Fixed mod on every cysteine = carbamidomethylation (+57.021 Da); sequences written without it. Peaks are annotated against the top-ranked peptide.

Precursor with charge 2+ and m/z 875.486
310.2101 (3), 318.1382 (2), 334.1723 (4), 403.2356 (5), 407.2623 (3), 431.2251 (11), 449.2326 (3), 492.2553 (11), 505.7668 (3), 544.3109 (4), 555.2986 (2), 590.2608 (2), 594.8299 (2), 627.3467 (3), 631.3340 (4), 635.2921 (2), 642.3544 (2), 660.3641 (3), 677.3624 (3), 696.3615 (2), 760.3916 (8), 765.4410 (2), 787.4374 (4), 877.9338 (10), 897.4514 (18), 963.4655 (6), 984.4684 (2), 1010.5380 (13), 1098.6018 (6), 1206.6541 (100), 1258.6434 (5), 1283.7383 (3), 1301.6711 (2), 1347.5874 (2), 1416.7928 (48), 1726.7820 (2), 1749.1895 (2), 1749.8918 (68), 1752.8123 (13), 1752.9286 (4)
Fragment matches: 760.3916 is y6+; 897.4514 is y7+; 449.2326 is y7++; 1010.5380 is y8+; 505.7668 is y8++; 555.2986 is y9++; 1206.6541 is y10+; 660.3641 is y11++; 1416.7928 is y12+; 765.4410 is y13++; 334.1723 is b3+; 431.2251 is b4+; 544.3109 is b5+; 594.8299 is y10-H2O++; 403.2356 is a4+; 310.2101 is IPV internal; 407.2623 is PIPV internal
Best hit: GYIPIPVIHEQNITR
Match confidence: almost certain, 99%
Competing matches: none close
Calculated monoisotopic mass: 1748.9574 Da
Explained intensity: 59%
Backbone bonds with an ion: 8 of 14
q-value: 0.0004
Protein's organism: Mus musculus
Measured neutral mass: 1748.957 Da
Stretches of unproven order: G1-Y2, E10-R15

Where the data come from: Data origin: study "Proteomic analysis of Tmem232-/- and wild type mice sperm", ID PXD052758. Sample from Mus musculus. The sample: material: sperm from caudal epididymis; time: 8 weeks old; multiplexed genotypes: Tmem232 knockout and wild type. Protease used: trypsin. The instrument used was timsTOF Pro. Fragments with a clear isotope pattern were recalculated as singly charged ions.